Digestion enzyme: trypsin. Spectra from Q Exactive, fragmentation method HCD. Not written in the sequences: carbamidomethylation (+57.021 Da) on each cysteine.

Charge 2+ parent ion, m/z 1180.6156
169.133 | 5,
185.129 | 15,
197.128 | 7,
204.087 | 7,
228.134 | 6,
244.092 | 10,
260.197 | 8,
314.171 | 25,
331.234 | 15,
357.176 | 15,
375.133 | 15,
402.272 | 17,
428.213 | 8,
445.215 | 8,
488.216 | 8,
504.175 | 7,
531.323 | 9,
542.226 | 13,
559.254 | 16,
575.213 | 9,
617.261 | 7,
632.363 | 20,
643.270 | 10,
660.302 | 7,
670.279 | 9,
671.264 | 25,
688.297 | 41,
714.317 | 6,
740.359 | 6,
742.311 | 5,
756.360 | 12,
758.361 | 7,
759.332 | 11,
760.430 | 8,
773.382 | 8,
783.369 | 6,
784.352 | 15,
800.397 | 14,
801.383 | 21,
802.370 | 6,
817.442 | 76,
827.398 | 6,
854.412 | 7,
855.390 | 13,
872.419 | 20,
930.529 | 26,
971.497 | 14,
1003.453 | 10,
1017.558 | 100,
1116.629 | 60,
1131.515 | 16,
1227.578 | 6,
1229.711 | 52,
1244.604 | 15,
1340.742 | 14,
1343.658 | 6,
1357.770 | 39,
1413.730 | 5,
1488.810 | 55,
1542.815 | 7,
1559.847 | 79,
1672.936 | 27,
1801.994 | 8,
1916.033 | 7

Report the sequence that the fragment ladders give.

The precursor sits at m/z 1180.6156 with charge 2+, so the neutral mass is 2359.217 Da.

y series, read from the C-terminus, starting from water plus a proton (19.018):
y2 260.197: +241.179 = a gap that fits K + L/I (order open)
y3 331.234: +71.037 = A
y4 402.272: +71.038 = A
y6 632.363: +230.091 = a gap that fits E + T, or M + V (order open)
y7 760.430: +128.067 = Q
y8 817.442: +57.012 = G
y9 930.529: +113.087 = L/I
y10 1017.558: +87.029 = S
y11 1116.629: +99.071 = V
y12 1229.711: +113.082 = L/I
y13 1357.770: +128.059 = Q
y14 1488.810: +131.040 = M
y15 1559.847: +71.037 = A
y16 1672.936: +113.089 = L/I
y17 1801.994: +129.058 = E
y18 1916.033: +114.039 = N
Remaining mass between the last y ion and MH+: 444.19 = a stretch that the mass alone does not identify

b series (read from the N-terminus; start 1.007, a proton):
b2 185.129: +184.122 = a gap that fits A + L/I (order open)
b3 314.171: +129.042 = E
b4 445.215: +131.044 = M
b5 559.254: +114.039 = N
b6 688.297: +129.043 = E
b7 801.383: +113.086 = L/I
b8 872.419: +71.036 = A
b9 1003.453: +131.034 = M
b10 1131.515: +128.062 = Q
b11 1244.604: +113.089 = L/I
b12 1343.658: +99.054 = V

So far the sequence reads <184.122>EMNELAMQLVSLGQ<230.091>AA<241.179>, with masses in place of the unread parts. Mass does not tell L from I, so L stands for either.

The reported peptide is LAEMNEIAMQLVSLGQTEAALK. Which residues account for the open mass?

- LA: calculated 184.121, observed 184.122
- TE: calculated 230.090, observed 230.091
- LK: calculated 241.179, observed 241.179
Calculated mass 2359.213 Da; observed 2359.217 Da.

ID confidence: 99%
Annotated peaks:
b(2)	185.13
int. NE	244.09
y(2)	260.20
b(3)	314.17
y(3)	331.23
int. NEI	357.18
int. EMN	375.13
y(4)	402.27
int. NEIA	428.21
b(4)	445.22
int. MNEI	488.22
int. EMNE	504.18
b(5)-NH3	542.23
b(5)	559.25
y(6)	632.36
a(6)	660.30
b(6)-H2O	670.28
b(6)-NH3	671.26
b(6)	688.30
y(7)	760.43
a(7)	773.38
b(7)-H2O	783.37
b(7)-NH3	784.35
b(7)	801.38
y(8)	817.44
b(8)-H2O	854.41
b(8)-NH3	855.39
b(8)	872.42
y(9)	930.53
b(9)	1003.45
y(10)	1017.56
y(11)	1116.63
b(10)	1131.52
b(11)-NH3	1227.58
y(12)	1229.71
b(11)	1244.60
y(13)-NH3	1340.74
b(12)	1343.66
y(13)	1357.77
y(14)	1488.81
y(15)-NH3	1542.82
y(15)	1559.85
y(16)	1672.94
y(17)	1801.99
y(18)	1916.03